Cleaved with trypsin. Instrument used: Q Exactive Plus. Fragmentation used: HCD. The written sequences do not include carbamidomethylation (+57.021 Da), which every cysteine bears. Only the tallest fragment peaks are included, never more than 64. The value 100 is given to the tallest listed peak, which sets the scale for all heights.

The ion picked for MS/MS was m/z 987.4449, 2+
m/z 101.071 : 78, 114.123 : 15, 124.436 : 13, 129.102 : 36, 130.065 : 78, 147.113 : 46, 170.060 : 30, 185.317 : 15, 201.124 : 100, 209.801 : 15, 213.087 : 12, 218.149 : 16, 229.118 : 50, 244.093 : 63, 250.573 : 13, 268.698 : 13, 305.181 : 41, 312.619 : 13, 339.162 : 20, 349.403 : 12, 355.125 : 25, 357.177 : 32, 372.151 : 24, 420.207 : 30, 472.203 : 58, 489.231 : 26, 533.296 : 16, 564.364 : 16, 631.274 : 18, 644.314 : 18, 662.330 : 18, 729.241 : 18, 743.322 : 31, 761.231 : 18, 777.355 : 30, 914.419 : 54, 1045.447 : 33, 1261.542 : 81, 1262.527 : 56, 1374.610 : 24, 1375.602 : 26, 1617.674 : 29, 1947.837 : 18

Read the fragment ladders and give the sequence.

Precursor neutral mass is 1972.875 Da (m/z 987.4449, charge state 2+).

Series: y; read from: C-terminus; start: water plus a proton (19.018):
y1 147.113: +128.095 = K
y2 218.149: +71.036 = A
y3 305.181: +87.032 = S
y4 420.207: +115.026 = D
y5 533.296: +113.089 = L/I
y6 662.330: +129.034 = E
y7 777.355: +115.025 = D
y8 914.419: +137.064 = H
y9 1045.447: +131.028 = M
y 1374.610: +329.163 = a gap (residues unknown)
Final y -> MH+: 599.27 = a gap (residues unknown)

b ladder, starting at 1.007 for a proton, read from the N-terminus:
b2 229.118: +228.111 = possibly D + L/I, or E + V, or M + P (order not shown)
b3 357.177: +128.059 = Q
b4 472.203: +115.026 = D

Joining the ladders at b 472.203 and y 1374.610: 128.08 = Q

The steps fix [gap 228.111]QDQ[gap 329.163]MHDELDSAK, where a mass stands for residues that they leave open. Any L could be I.

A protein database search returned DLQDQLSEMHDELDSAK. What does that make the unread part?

- DL: calculated 228.111, observed 228.111
- LSE: calculated 329.159, observed 329.163
Its calculated mass is 1972.868 Da, and the precursor gives 1972.875.

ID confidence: 0.99
Peak assignments: [(147.113, "y1"), (218.149, "y2"), (305.181, "y3"), (420.207, "y4"), (533.296, "y5"), (662.330, "y6"), (777.355, "y7"), (914.419, "y8"), (1045.447, "y9"), (1261.542, "y11"), (631.274, "y11++"), (1374.610, "y12"), (1617.674, "y14"), (229.118, "b2"), (357.177, "b3"), (472.203, "b4"), (129.102, "y1-H2O"), (644.314, "y6-H2O"), (743.322, "y13-NH3++"), (339.162, "b3-H2O"), (201.124, "a2"), (244.093, "int(QD)"), (372.151, "int(QDQ)"), (101.071, "imm Q"), (1375.602, "y12 13C")]